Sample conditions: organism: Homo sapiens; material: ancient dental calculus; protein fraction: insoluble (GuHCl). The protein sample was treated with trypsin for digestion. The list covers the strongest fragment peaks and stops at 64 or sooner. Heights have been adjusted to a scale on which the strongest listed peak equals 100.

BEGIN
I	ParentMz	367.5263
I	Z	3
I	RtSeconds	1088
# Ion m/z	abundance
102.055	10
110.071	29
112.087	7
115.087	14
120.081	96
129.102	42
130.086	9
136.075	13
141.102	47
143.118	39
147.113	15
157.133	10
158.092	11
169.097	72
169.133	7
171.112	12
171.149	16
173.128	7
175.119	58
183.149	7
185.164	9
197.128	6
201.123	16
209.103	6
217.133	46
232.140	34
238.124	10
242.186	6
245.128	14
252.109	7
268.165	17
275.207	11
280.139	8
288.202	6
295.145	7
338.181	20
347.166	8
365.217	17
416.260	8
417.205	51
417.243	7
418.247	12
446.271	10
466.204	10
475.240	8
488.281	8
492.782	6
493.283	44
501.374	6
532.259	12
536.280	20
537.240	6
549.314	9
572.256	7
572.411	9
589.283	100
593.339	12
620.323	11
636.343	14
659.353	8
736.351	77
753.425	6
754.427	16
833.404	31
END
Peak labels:
mz,ion
110.071,imm(H)
112.087,imm(R-NH3)
120.081,imm(F)
136.075,imm(Y)
141.102,a2
143.118,int. AV-CO
158.092,y1-NH3
169.097,b2
169.133,int. VP-CO
171.112,int. AV
175.119,y1
197.128,int. VP
217.133,int. PF-CO
238.124,y3++
245.128,int. PF
252.109,int. GGH
268.165,b3
295.145,y5++
338.181,y2
365.217,b4
417.205,y7++
475.240,y3
532.259,y4
572.256,y5-NH3
589.283,y5
736.351,y6
833.404,y7
Candidate sequences:
#1 PAVPFGGHYR: 99%
PTMs: none; Calculated monoisotopic mass: 1099.5563 Da; Precursor error: +0.7 ppm; Matched intensity: 64%; Backbone bonds with an ion: 8 of 9; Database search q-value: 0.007; Precursor neutral mass: 1099.557 Da; Order not fixed by the main ion series: P1-A2